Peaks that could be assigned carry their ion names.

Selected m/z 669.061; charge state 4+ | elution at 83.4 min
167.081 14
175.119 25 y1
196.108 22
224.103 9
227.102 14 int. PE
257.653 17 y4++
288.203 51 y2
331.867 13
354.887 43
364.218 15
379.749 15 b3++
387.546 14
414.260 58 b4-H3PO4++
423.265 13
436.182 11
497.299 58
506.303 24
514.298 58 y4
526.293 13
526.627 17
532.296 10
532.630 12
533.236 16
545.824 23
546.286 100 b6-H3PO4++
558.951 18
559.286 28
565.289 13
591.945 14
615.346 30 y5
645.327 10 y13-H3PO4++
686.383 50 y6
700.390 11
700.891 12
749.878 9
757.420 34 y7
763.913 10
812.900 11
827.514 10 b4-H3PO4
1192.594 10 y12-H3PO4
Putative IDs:
1. (+229.16)-GNK(+229.16)S(+79.97)PS(+79.97)PPPDGS(+79.97)PAATPEIR: 95%
Modified residues: a TMT 6/10/11-plex tag on the N-terminus, a TMT 6/10/11-plex tag on K3, phosphorylation on S4, phosphorylation on S6 and phosphorylation on S12; Formula: C100[13C]8H178N27[15N]2O43P3; Calculated monoisotopic mass: 2672.2055 Da; Bond coverage: 7 of 19; Protein's organism: Mus musculus

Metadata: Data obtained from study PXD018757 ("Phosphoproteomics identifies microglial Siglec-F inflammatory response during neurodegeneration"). Biological source: Mus musculus. Conditions of this sample: method: TMT labelled, phosphopeptide enrichment, LC-MS/MS. Proteins were digested with trypsin. Fragmentation type: HCD.